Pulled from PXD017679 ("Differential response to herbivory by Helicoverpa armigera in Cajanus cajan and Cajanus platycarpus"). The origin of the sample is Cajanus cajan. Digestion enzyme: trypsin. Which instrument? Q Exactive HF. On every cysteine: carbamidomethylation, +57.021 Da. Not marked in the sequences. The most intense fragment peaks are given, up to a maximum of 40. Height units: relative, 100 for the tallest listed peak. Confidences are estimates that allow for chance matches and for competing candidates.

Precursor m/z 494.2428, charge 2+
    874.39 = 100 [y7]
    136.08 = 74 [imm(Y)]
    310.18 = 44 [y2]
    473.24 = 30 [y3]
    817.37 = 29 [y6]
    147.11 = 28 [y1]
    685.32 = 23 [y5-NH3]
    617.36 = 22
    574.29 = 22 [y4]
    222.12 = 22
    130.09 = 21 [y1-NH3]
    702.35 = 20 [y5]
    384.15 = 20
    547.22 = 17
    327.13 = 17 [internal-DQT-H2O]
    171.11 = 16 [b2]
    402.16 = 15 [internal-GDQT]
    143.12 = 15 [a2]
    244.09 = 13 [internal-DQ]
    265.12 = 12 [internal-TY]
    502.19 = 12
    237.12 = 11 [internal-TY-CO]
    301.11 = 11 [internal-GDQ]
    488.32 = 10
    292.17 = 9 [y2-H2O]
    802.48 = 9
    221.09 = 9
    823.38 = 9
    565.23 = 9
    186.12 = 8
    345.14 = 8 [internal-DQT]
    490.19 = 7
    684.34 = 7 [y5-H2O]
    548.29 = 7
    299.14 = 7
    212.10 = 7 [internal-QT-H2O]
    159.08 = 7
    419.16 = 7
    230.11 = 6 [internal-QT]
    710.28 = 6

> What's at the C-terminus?
K, lysine.

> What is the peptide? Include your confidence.
LGDQTYYK [99%]

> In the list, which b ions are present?
b2.

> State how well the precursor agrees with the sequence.
Calculated m/z 494.2427 implies an error of +0.1 ppm.

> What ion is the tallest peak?
m/z 874.39, ion y7, the last 7 residues (GDQTYYK), charge 1+.